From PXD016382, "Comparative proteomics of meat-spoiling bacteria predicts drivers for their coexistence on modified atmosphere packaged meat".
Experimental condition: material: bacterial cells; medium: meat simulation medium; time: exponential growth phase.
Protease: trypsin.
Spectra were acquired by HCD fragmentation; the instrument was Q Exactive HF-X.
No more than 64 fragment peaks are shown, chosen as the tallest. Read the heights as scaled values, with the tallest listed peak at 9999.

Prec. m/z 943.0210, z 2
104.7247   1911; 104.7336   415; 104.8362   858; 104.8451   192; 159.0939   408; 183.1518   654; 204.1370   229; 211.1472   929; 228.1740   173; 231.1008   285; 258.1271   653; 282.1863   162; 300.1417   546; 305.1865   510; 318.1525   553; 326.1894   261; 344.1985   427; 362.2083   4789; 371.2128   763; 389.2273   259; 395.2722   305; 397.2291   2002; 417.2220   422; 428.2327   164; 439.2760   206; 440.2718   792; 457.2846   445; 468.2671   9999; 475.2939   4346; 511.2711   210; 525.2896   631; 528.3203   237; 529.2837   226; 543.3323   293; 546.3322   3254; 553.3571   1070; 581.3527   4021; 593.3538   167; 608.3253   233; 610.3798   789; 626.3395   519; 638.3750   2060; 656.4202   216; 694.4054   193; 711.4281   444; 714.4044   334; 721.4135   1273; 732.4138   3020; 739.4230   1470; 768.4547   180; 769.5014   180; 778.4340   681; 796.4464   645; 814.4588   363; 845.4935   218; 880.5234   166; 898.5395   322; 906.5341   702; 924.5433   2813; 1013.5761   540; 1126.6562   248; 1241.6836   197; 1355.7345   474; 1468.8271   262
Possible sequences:
- MSVVINDLN(deam)EIITGPLR [probable]
Modifications: deamidation on N9; Formula: C82H141N21O27S; Error: +13.1 ppm; Matched intensity: 8%; Cleavages seen: 10 of 16; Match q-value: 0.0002; From protein: UPF0342 protein BTBSAS_90085 (yheA, A0A1D2L2L8); Measured neutral mass: 1884.027 Da; Residues the ladder does not order: M1-V3, T13-R17
Interpreted peaks: 543.3323 (y5), 656.4202 (y6), 769.5014 (y7), 898.5395 (y8), 1013.5761 (y9), 1126.6562 (y10), 1241.6836 (y11), 1355.7345 (y12), 1468.8271 (y13), 318.1525 (b3), 417.2220 (b4), 880.5234 (y8-H2O), 300.1417 (b3-H2O), 626.3395 (b6-H2O), 389.2273 (a4)